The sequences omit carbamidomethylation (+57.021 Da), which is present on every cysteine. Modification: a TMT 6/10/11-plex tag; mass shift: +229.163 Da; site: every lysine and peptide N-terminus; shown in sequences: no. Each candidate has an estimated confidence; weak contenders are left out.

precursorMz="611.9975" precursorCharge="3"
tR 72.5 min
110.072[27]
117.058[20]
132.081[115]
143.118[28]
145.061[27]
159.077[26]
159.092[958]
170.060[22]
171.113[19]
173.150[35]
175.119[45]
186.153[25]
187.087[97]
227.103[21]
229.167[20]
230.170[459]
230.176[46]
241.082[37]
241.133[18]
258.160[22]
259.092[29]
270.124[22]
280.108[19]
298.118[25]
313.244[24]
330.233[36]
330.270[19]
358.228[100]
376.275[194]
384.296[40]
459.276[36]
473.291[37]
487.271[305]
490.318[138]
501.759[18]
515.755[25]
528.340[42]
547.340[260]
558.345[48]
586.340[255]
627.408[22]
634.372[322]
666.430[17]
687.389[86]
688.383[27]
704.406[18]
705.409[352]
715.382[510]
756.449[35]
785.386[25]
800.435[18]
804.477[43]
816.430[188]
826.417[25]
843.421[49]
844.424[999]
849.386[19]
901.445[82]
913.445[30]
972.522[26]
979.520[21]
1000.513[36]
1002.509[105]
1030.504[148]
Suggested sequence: QEVEEWVASGNK [firm, 99%]
Molecular formula: C75[13C]8H130N18[15N]2O26; Mass error: +1.8 ppm; Share of listed intensity explained: 84%; Protein: Bifunctional methylenetetrahydrofolate dehydrogenase/cyclohydrolase, mitochondrial (MTHFD2, P13995); Protein positions: 55-66
Annotation: int(VA-CO) at 143.118 | int(SG) at 145.061 | int(AS) at 159.077 | Imm-W at 159.092 | int(VA) at 171.113 | intact tag at 230.170 | int(EE-H2O) at 241.082 | int(EE) at 259.092 | a1 at 330.233 | b1 at 358.228 | y1 at 376.275 | a2 at 459.276 | y2-NH3 at 473.291 | b2 at 487.271 | y2 at 490.318 | y3 at 547.340 | a3 at 558.345 | b3 at 586.340 | y4 at 634.372 | a4 at 687.389 | y5-NH3 at 688.383 | y5 at 705.409 | b4 at 715.382 | y6 at 804.477 | a5 at 816.430 | b5-H2O at 826.417 | b5 at 844.424 | a6 at 1002.509 | b6 at 1030.504

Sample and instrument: Derived from Homo sapiens. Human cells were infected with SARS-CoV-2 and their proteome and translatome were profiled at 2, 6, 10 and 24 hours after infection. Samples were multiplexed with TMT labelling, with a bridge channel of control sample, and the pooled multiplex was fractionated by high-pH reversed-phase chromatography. Enzyme: trypsin. Instrument: Q Exactive HF, HCD.